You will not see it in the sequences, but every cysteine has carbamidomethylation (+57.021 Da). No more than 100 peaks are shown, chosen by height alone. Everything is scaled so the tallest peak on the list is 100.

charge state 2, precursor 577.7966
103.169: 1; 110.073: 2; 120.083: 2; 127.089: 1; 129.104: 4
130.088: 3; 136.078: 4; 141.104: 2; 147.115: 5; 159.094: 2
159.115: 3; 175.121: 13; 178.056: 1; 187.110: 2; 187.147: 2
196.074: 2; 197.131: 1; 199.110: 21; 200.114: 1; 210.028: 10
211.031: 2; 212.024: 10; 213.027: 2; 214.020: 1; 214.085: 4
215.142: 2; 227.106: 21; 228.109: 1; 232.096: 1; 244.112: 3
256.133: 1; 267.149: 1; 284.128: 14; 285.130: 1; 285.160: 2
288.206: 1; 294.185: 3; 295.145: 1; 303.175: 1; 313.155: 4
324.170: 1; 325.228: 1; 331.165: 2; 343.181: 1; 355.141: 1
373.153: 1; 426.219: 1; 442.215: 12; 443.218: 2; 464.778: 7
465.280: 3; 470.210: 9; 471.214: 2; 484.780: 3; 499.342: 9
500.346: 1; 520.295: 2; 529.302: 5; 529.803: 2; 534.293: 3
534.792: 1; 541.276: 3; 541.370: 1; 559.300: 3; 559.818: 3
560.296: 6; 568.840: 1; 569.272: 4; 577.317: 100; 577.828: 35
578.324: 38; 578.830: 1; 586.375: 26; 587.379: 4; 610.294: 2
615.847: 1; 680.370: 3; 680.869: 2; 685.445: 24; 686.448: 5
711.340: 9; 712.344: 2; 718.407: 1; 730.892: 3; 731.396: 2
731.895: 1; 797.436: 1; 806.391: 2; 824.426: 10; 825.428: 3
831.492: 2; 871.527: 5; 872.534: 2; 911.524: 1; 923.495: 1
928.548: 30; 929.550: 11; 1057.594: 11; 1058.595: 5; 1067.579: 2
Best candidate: GSSVITNSDFK 90%
PTMs: none | Theoretical neutral mass: 1153.5615 Da | Precursor error: +14.8 ppm | Intensity explained: 9% | Precursor neutral mass: 1153.579 Da
Peak assignments:
y7 824.426
y6 711.340
y1 147.115
b3-H2O 214.085
y1-H2O 129.104
b4-H2O 313.155
y2 294.185
y7 M+1 825.428
y1-NH3 130.088
y6 M+1 712.344
imm(F) 120.083
y5 610.294
b4 331.165
y8 923.495
b3 232.096

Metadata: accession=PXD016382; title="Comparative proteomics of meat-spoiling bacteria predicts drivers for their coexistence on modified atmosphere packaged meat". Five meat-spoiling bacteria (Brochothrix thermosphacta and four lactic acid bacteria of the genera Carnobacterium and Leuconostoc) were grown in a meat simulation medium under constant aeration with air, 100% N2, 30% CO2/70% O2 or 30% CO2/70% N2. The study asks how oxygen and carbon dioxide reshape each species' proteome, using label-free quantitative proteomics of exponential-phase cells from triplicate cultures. Recorded for this sample: material: bacterial cells; medium: meat simulation medium; time: exponential growth phase. The proteins underwent trypsin digestion. Recorded with HCD fragmentation (instrument: Q Exactive HF-X).